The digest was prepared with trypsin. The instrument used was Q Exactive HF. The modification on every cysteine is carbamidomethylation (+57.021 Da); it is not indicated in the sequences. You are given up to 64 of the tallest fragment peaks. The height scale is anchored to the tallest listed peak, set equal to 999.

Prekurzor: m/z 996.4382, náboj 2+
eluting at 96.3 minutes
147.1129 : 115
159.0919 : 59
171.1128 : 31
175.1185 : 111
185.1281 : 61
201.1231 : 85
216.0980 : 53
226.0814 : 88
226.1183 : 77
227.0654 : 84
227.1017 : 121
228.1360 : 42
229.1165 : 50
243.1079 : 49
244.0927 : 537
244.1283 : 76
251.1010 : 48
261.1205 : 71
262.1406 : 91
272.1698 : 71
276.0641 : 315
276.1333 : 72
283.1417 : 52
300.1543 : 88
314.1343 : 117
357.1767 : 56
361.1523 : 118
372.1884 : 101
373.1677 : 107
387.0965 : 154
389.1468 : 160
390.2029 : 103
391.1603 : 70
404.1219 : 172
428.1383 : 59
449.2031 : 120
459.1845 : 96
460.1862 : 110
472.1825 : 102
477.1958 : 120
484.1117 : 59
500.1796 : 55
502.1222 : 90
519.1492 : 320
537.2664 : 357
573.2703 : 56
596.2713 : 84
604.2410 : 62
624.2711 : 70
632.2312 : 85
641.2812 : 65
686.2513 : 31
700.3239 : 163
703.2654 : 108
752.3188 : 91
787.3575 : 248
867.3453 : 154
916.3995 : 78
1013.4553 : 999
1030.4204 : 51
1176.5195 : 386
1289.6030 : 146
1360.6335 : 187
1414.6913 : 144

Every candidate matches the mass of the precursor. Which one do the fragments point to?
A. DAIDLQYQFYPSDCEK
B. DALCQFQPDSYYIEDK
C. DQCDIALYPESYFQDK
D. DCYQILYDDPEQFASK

(C)
Matched b and y ions per candidate: 2 for A, 4 for B, 16 for C and 2 for D.

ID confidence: 0.99
Identified fragments: 147.11 y1+, 185.13 internal IA, 201.12 internal DI-CO, 216.10 a2+, 226.08 b2-H2O+, 227.07 b2-NH3+, 227.10 internal PE, 229.12 internal DI, 244.09 b2+, 244.13 y2-H2O+, 251.10 internal SY, 261.12 internal YP, 262.14 y2+, 276.06 internal CD, 276.13 internal FQ, 300.15 internal DIA, 314.13 internal PES, 372.19 y3-H2O+, 373.17 y3-NH3+, 387.10 b3-NH3+, 389.15 internal CDI, 390.20 y3+, 391.16 internal FQD, 404.12 b3+, 460.19 internal CDIA, 477.20 internal YPES, 502.12 b4-NH3+, 519.15 b4+, 537.27 y4+, 604.24 a5+, 632.23 b5+, 686.25 b6-NH3+, 700.32 y5+, 703.27 b6+, 752.32 internal PESYFQ, 787.36 y6+, 916.40 y7+, 1013.46 y8+, 1176.52 y9+, 1289.60 y10+, 1360.63 y11+